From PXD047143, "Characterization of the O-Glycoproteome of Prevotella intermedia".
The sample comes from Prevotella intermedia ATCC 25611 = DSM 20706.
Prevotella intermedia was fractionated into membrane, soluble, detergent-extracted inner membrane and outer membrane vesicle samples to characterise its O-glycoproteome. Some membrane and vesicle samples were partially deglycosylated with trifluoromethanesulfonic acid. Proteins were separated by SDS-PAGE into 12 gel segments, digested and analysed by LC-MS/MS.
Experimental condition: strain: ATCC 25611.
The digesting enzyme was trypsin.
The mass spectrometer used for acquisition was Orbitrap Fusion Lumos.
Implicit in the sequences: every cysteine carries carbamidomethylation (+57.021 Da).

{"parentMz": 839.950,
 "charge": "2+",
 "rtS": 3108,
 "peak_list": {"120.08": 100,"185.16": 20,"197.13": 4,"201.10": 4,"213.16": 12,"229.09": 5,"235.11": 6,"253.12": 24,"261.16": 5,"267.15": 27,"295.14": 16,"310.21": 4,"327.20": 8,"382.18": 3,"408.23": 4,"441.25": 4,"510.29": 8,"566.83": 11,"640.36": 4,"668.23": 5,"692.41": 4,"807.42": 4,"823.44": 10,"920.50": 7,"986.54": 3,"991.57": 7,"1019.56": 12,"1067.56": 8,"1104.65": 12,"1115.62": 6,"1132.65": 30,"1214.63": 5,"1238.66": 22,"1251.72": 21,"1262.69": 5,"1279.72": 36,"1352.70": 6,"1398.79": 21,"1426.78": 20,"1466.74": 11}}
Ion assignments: y2+ (253.12), y10+ (1238.66), y11+ (1352.70), y12+ (1466.74), b2+ (213.16), b3+ (327.20), b4+ (441.25), b7+ (823.44), b8+ (920.50), b9+ (1019.56), b9++ (510.29), b10+ (1132.65), b10++ (566.83), b11+ (1279.72), b11++ (640.36), b12+ (1426.78), y2-H2O+ (235.11), y3-H2O+ (382.18), b10-NH3+ (1115.62), b11-NH3+ (1262.69), a2+ (185.16), a9+ (991.57), a10+ (1104.65), a11+ (1251.72), a12+ (1398.79), internal PV (197.13), internal NN-CO (201.10), internal NN (229.09), internal LF (261.16), internal FF-CO (267.15), internal FF (295.14), internal PVL (310.21), internal LFF (408.23), internal PERPVL (692.41), F immonium (120.08)
Plausible peptides:
- IVNNPERPVLFFFS (prob. 0.99)
Chemical formula: C81H119N19O20 | Calculated monoisotopic mass: 1677.8879 Da | Intensity explained: 95% | Cleavages seen: 9 of 13 | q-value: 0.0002 | Specificity: one end was not made by the enzyme | Residues the ladder does not order: I1-V2, P5-R7, F13-S14